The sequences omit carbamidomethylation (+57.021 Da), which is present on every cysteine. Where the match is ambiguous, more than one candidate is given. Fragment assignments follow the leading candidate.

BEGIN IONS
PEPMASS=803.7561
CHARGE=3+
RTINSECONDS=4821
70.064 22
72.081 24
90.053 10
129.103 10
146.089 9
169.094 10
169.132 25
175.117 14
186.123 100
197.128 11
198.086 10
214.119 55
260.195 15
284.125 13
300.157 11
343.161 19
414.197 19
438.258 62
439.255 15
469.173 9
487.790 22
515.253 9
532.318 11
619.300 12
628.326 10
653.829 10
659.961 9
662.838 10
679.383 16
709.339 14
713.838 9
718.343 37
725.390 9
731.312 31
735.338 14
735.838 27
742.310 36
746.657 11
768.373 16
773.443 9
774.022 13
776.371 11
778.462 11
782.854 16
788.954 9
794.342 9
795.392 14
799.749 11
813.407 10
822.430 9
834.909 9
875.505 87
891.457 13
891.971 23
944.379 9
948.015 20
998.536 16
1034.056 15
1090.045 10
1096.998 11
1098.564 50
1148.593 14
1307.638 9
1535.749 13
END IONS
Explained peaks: {"y_1 +R": 175.117, "y_4 +SK[Carbamyl]V": 532.318, "y_5 +F": 679.383, "y_6 +V": 778.462, "y_7 +P": 875.505, "y_7^2": 438.258, "y_8^2 +V": 487.790, "y_16^2": 891.457, "y_17^2 +I": 948.015, "y_18^2 +T": 998.536, "y_19^2 +A": 1034.056, "y_20^2 +E": 1098.564, "b_2 +NV": 214.119, "b_3 +E": 343.161, "b_4 +A": 414.197, "b_5 +T": 515.253, "b_6 +I": 628.326, "b_13": 1307.638, "b_14^2 +Q": 718.343, "y_20-17^2": 1090.045, "b_14-18^2": 709.339, "a_2": 186.123, "int(VP-28)": 169.132, "int(VP)": 197.128, "int(VEA)": 300.157, "imm(P)": 70.064, "imm(V)": 72.081}
Candidates:
#1 NVEATILGEHGDAQVPVFSK[Carbamyl]VR - probable, 85%
PTMs: carbamylation on K20; Molecular formula: C105H169N31O34; Monoisotopic mass: 2408.2448 Da; Precursor error: +0.7 ppm; Cleavages seen: 12 of 21; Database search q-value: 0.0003; Protein: Malate dehydrogenase (mdhA, I3R8Y0); Position in protein: 167-188; Order not shown by the fragments: N1-V2, L7-A13, S19-V21

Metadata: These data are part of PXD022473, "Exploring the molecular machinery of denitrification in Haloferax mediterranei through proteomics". organism=Haloferax mediterranei ATCC 33500. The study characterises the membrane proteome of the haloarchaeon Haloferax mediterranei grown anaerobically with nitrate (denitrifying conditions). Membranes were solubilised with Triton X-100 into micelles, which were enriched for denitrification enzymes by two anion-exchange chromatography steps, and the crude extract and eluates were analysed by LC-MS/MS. The sample: strain: R-4 (ATCC 33500); material: membrane fraction (detergent micelles); genotype: wild type; treatment: anaerobic with 50 mM nitrate (denitrifying); time: 6 days anaerobic incubation; medium: 20% salt water with 0.5% yeast extract; extract: Triton X-100 solubilised membrane proteins; method: reversed-phase peptide LC, positive ESI QTOF, Auto MS/MS. Cleaved with trypsin. MS2 fragmentation method: CID.